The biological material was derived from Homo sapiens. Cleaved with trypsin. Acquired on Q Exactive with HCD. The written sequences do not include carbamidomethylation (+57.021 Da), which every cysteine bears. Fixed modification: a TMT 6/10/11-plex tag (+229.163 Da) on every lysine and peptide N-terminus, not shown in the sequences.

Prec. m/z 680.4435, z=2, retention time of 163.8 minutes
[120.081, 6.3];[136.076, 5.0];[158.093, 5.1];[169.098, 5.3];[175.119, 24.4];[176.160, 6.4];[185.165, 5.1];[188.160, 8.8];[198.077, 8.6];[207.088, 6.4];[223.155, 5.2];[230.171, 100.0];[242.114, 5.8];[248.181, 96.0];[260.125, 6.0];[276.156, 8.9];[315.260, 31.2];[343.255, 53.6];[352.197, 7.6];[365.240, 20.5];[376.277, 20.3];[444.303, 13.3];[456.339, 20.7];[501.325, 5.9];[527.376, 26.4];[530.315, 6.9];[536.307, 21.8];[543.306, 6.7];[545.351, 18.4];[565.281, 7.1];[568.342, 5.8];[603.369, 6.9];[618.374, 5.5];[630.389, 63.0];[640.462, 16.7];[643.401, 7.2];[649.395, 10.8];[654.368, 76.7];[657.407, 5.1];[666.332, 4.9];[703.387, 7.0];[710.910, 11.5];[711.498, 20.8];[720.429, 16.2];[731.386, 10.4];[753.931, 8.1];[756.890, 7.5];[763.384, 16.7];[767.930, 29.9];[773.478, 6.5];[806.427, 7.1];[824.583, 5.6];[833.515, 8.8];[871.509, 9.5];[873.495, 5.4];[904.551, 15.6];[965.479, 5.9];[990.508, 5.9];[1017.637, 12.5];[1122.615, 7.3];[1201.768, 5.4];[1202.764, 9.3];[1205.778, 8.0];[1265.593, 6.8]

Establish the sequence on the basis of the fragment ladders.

Precursor m/z 680.4435 at 2+ works out to 1358.872 Da neutral mass.

y ions, from the C-terminus, starting at water plus a proton (19.018):
y1 376.277: +357.259 = K(+229.16)
y2 536.307: +160.030 = C(+57.02)
y3 649.395: +113.088 = L/I
y4 720.429: +71.034 = A
y5 833.515: +113.086 = L/I
y6 904.551: +71.036 = A
y7 1017.637: +113.086 = L/I
What remains between the final y ion and the whole peptide (MH+)? 342.24 = L/I with the terminal +229.16

Reading the b ions from the N-terminus, with a proton (1.007) as the start:
b1 343.255: +342.248 = L/I with the terminal +229.16
b2 456.339: +113.084 = L/I
b3 527.376: +71.037 = A
b4 640.462: +113.086 = L/I
b5 711.498: +71.036 = A
b6 824.583: +113.085 = L/I
Taking water and the last b ion from MH+ leaves 517.29 = a mass that would fit C(+57.02) + K(+229.16)

The sequence assigned to this spectrum is LIALAICK, and its computed mass is 1358.873 Da. The steps do not tell L from I, so the letters chosen there are not shown by the ladders.

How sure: very strong, 99%
Explained peaks: 376.277: y1; 536.307: y2; 649.395: y3; 720.429: y4; 833.515: y5; 904.551: y6; 1017.637: y7; 343.255: b1; 456.339: b2; 527.376: b3; 640.462: b4; 711.498: b5; 824.583: b6; 315.260: a1; 230.171: whole tag